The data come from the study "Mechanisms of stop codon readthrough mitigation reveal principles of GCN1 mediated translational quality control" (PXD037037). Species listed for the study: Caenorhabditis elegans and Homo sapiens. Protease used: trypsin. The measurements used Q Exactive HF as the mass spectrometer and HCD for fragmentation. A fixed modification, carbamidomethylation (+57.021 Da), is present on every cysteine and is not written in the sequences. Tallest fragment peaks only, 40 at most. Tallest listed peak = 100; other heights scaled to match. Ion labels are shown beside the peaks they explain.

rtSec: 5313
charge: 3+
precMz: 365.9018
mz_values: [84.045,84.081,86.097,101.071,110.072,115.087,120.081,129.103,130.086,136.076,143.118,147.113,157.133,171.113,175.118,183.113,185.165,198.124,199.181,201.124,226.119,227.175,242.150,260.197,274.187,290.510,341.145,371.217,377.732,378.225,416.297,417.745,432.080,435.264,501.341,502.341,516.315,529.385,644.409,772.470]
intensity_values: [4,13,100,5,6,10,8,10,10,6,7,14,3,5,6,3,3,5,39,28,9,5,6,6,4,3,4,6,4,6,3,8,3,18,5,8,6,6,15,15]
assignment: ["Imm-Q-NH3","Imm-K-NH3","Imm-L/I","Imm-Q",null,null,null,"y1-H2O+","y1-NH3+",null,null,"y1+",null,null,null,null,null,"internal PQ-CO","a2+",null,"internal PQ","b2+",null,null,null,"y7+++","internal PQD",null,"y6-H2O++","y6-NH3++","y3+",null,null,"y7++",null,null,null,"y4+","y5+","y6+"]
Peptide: LIPQDLLRK, probability 99%
Mods: none | Elemental formula: C50H90N14O13 | Theoretical neutral mass: 1094.6812 Da | Intensity explained: 68% | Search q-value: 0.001 | Protein: DNA replication licensing factor MCM2 (mcm-2, Q9XXI9) | Protein's organism: Caenorhabditis elegans | Order not shown by the fragments: L7-R8